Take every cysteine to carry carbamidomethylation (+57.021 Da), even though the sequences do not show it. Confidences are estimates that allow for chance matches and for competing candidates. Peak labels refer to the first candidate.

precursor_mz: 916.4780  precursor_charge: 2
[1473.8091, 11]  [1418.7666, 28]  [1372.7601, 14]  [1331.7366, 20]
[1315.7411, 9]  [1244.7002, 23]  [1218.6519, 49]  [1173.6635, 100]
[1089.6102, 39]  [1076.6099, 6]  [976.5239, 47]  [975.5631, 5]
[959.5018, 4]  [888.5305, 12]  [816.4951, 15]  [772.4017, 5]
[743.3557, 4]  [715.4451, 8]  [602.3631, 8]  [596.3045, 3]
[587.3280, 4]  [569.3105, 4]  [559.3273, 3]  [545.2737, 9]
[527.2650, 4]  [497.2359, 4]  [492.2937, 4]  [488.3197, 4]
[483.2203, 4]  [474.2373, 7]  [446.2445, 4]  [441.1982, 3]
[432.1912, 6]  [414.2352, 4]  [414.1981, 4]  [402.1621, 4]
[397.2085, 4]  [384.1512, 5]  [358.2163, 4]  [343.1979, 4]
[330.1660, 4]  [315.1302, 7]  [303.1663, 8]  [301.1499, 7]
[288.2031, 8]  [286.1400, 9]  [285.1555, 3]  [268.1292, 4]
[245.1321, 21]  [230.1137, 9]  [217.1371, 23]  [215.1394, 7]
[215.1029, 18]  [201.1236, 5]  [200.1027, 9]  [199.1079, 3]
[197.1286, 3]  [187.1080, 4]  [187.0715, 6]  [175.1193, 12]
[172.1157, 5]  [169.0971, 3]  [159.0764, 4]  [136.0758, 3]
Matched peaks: y1 +R 175.12 | y2 +I 288.20 | y4 +SI 488.32 | y5 +N 602.36 | y6 +L 715.45 | y7 +T 816.50 | y8 +C 976.52 | y9 +I 1089.61 | y10 +E 1218.65 | y11 +L 1331.74 | y12 +S 1418.77 | b2 +VD 215.10 | b3 +A 286.14 | b4 +Q 414.20 | b7 +SLE 743.36 | y8-NH3 959.50 | b3-H2O 268.13 | b5-H2O 483.22 | b6-H2O 596.30 | a2 187.11 | int(DA-CO) 159.08 | int(DA) 187.07 | int(TL-H2O) 197.13 | int(AQ) 200.10 | int(SL) 201.12 | int(TL) 215.14 | int(DAQ) 315.13 | int(SLE) 330.17 | int(DAQS) 402.16
ID: VDAQSLEICTLNSIIR
P(correct): 90%
Close rivals: none in contention
Calculated monoisotopic mass: 1830.9509 Da; Share of listed intensity explained: 50%; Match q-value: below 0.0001; Order not shown by the fragments: V1-D2, S13-I14

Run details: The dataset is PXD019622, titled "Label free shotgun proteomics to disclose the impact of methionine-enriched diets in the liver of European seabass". Source organism: Dicentrarchus labrax. Recorded for this sample: material: liver; time: 85 days of feeding. Digestion enzyme: trypsin. The instrument used was Q Exactive.